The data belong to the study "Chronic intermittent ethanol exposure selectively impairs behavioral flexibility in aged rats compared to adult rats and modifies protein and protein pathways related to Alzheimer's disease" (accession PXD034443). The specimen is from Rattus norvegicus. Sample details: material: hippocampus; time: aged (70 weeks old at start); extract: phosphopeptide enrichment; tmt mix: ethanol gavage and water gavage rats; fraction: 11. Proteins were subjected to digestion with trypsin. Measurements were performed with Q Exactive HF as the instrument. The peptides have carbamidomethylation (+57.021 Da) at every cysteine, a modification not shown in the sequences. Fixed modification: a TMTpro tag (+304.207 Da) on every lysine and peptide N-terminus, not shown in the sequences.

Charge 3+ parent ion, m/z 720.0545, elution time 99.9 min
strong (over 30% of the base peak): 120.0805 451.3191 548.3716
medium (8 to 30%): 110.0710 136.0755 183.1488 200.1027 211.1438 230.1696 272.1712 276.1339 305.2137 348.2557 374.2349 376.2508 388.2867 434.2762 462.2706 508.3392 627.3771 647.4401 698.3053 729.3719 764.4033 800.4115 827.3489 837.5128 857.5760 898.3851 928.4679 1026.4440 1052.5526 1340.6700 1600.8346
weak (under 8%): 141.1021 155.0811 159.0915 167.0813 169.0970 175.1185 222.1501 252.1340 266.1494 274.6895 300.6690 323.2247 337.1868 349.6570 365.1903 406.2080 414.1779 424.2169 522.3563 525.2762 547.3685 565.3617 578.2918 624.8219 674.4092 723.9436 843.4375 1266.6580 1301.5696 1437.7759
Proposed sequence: S(ph)PEEAQFQPIVPK (99%)
PTMs: phosphorylation on S1; Monoisotopic mass: 2157.1368 Da; Precursor mass error: +2.2 ppm; Bond coverage: 8 of 12; Measured neutral mass: 2157.142 Da; Cleavage: one end was not made by the enzyme; Stretches of unproven order: S1-E3, F7-Q8, P9-I10
Explained peaks: 120.0805 imm(F) | 274.6895 y2++ | 305.2137 intact tag | 451.3191 y1+ | 548.3716 y2+ | 647.4401 y3+ | 698.3053 b3+ | 729.3719 b4-H3PO4+ | 800.4115 b5-H3PO4+ | 827.3489 b4+ | 857.5760 y5+ | 898.3851 b5+ | 928.4679 b6-H3PO4+ | 1026.4440 b6+ | 1301.5696 b8+